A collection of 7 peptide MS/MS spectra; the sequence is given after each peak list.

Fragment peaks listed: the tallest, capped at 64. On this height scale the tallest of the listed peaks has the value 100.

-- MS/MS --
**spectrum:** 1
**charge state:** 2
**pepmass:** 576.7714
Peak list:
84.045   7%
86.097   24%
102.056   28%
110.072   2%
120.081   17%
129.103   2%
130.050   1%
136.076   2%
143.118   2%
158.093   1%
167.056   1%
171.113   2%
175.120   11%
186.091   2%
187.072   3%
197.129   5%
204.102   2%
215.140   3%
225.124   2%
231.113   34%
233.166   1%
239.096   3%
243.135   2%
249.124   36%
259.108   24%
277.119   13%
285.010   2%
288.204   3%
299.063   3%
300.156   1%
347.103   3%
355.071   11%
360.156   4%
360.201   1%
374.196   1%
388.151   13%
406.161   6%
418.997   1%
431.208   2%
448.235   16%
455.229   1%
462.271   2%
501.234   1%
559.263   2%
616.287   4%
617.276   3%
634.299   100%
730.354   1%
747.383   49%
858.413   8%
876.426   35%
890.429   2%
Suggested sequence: EFELGEC(cam)LR, 99%
Protein match: Ribonuclease 3 (rnc, A0A6S5JP44)
Peak assignments:
imm E-H2O: 84.045
imm L/I: 86.097
a(1): 102.056
imm F: 120.081
internal-LG-CO: 143.118
y(1)-NH3: 158.093
internal-LG: 171.113
y(1): 175.120
internal-GE: 187.072
internal-EL-CO: 215.140
internal-EL-H2O: 225.124
internal-EL: 243.135
a(2): 249.124
b(2)-H2O: 259.108
b(2): 277.119
y(2): 288.204
internal-ELG: 300.156
internal-GEC(cam): 347.103
y(6)++: 374.196
b(3)-H2O: 388.151
b(3): 406.161
y(3)-NH3: 431.208
y(3): 448.235
b(4)-H2O: 501.234
y(4)-H2O: 559.263
y(5)-H2O: 616.287
y(5)-NH3: 617.276
y(5): 634.299
y(6)-NH3: 730.354
y(6): 747.383
y(7)-H2O: 858.413
y(7): 876.426

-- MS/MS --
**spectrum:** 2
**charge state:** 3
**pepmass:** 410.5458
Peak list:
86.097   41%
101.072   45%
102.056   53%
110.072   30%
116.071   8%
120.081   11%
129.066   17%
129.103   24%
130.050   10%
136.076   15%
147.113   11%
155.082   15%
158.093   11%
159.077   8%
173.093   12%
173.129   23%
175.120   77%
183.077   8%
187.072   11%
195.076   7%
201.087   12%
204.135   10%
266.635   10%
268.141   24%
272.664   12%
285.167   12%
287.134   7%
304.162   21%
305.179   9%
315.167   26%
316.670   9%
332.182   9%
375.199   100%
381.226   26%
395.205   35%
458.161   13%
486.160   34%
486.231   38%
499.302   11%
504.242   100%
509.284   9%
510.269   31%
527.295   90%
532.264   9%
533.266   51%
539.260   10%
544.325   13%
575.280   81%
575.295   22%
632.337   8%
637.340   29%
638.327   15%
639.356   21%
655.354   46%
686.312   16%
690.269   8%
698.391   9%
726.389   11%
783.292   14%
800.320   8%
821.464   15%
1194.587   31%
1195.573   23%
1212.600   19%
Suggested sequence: QRLEQAEAER, 99%
Peak assignments:
imm L/I: 86.097
a(1): 101.072
imm E: 102.056
y(1)-NH3: 158.093
internal-AE-CO: 173.093
y(1): 175.120
internal-AE-H2O: 183.077
internal-AE: 201.087
b(2)-NH3: 268.141
b(2): 285.167
y(2)-NH3: 287.134
y(2): 304.162
y(3): 375.199
b(3)-NH3: 381.226
y(4)-H2O: 486.231
a(4): 499.302
y(4): 504.242
b(4)-H2O: 509.284
b(4)-NH3: 510.269
b(4): 527.295
y(5): 575.280
b(5)-H2O: 637.340
b(5)-NH3: 638.327
b(5): 655.354
y(6)-NH3: 686.312
a(6): 698.391
b(6): 726.389

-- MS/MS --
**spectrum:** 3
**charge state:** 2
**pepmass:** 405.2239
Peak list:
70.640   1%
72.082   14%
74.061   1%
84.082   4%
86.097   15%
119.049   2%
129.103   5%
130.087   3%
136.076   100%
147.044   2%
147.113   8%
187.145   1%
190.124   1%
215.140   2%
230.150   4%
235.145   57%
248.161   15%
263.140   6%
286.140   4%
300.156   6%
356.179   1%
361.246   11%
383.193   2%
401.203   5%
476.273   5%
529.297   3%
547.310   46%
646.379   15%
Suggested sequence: YVADLTK, 99%
Peak assignments:
imm V: 72.082
imm T: 74.061
imm K-NH3: 84.082
imm L/I: 86.097
y(1)-H2O: 129.103
y(1)-NH3: 130.087
imm Y: 136.076
y(1): 147.113
internal-LT-CO: 187.145
internal-LT: 215.140
y(2)-H2O: 230.150
a(2): 235.145
y(2): 248.161
b(2): 263.140
internal-VAD: 286.140
internal-ADL: 300.156
y(3): 361.246
internal-ADLT: 401.203
y(4): 476.273
y(5)-H2O: 529.297
y(5): 547.310
y(6): 646.379

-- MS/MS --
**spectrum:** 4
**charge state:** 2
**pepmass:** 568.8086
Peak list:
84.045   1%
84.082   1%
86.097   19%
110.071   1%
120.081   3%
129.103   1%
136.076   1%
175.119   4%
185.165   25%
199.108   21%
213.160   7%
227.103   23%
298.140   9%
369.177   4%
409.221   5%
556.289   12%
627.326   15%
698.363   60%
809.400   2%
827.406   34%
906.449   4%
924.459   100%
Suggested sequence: LVPEAAFSFR, 99%
Peak assignments:
imm E-H2O: 84.045
imm L/I: 86.097
imm F: 120.081
y(1): 175.119
a(2): 185.165
internal-PE-CO: 199.108
b(2): 213.160
internal-PE: 227.103
internal-PEA: 298.140
internal-PEAA: 369.177
y(3): 409.221
y(4): 556.289
y(5): 627.326
y(6): 698.363
y(7)-H2O: 809.400
y(7): 827.406
y(8)-H2O: 906.449
y(8): 924.459

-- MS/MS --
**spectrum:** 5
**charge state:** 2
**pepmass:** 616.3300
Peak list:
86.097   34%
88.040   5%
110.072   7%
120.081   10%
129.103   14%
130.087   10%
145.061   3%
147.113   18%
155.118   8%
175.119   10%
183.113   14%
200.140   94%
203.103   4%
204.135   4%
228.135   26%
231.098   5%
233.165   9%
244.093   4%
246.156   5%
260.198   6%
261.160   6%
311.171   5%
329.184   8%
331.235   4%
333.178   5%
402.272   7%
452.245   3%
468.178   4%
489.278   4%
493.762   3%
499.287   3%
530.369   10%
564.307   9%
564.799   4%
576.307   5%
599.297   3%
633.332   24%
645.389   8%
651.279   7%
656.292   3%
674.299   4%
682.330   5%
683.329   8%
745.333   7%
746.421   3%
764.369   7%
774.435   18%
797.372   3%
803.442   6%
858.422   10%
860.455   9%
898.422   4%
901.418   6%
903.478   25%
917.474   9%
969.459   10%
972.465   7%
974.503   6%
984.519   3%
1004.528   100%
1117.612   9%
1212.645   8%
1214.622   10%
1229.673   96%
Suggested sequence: NLTEEDKAAIK, 99%
Protein match: Ribosome-binding ATPase YchF (ychF, A0A0P8L6A6)
Peak assignments:
imm L/I: 86.097
imm D: 88.040
y(1)-H2O: 129.103
y(1)-NH3: 130.087
y(1): 147.113
a(2): 200.140
internal-TE-CO: 203.103
b(2): 228.135
internal-TE: 231.098
y(2): 260.198
b(3)-H2O: 311.171
b(3): 329.184
y(3): 331.235
y(4): 402.272
y(8)++: 452.245
y(9)-H2O++: 493.762
y(5): 530.369
y(6): 645.389
y(7): 774.435
b(8): 901.418
y(8): 903.478
b(9): 972.465
y(9): 1004.528
y(10): 1117.612

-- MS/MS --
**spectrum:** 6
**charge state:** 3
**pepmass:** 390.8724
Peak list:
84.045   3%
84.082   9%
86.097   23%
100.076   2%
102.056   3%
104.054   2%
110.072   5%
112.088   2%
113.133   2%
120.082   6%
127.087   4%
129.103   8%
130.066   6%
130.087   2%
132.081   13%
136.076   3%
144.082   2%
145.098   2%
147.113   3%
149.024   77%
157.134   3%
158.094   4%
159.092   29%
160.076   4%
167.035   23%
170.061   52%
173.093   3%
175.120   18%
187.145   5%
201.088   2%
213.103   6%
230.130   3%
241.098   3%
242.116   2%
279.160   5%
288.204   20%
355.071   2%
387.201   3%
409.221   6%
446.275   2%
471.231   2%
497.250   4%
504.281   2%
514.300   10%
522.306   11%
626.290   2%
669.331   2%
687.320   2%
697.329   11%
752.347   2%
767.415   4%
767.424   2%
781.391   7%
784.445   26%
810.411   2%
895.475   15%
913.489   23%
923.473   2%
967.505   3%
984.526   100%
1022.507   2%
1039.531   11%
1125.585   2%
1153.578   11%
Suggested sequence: WAENRPELR, 99%
Protein match: Bifunctional protein PutA (putA, A0A7H8UI82)
Peak assignments:
imm E-H2O: 84.045
imm L/I: 86.097
imm E: 102.056
imm R-NH3: 112.088
y(1)-NH3: 158.094
imm W: 159.092
internal-AE-CO: 173.093
y(1): 175.120
internal-AE: 201.088
a(2): 230.130
y(2): 288.204
internal-AENR: 471.231
internal-ENRP: 497.250
y(4): 514.300
y(6)-NH3: 767.415
y(6): 784.445
y(7)-H2O: 895.475
y(7): 913.489
y(8)-NH3: 967.505
y(8): 984.526

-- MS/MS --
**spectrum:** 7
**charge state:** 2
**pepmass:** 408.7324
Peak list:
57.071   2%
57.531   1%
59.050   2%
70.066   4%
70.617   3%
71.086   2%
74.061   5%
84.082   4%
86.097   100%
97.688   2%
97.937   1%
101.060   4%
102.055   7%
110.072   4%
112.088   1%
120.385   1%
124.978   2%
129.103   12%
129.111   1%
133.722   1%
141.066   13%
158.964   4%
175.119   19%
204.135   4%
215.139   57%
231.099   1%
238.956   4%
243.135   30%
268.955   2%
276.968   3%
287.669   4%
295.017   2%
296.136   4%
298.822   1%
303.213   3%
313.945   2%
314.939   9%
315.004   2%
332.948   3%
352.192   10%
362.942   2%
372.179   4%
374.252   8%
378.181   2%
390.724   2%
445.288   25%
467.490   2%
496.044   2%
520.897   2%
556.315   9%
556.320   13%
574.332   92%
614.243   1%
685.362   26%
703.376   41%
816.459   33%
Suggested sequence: LEEAAKR, 99%
Peak assignments:
imm K-NH3: 84.082
imm L/I: 86.097
imm E: 102.055
imm R-NH3: 112.088
y(1): 175.119
a(2): 215.139
b(2): 243.135
y(5)++: 287.669
y(2): 303.213
y(6)++: 352.192
b(3): 372.179
y(3): 374.252
y(4): 445.288
y(5)-H2O: 556.320
y(5): 574.332
y(6)-H2O: 685.362
y(6): 703.376
precursor: 816.459

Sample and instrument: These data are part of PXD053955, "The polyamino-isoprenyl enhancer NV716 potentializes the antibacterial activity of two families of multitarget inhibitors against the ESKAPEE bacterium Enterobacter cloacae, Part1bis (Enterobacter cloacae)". Species of origin: Enterobacter cloacae. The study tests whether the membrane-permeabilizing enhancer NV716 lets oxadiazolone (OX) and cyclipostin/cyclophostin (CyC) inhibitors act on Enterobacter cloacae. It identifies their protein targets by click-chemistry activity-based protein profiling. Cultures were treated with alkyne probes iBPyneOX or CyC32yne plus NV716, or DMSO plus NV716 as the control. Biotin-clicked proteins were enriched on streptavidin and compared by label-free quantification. Cleavage enzyme: trypsin. Instrument for these spectra: Q Exactive Plus. These are deconvoluted peaks, so an ion of higher charge, the precursor included, can appear at its 1+ m/z.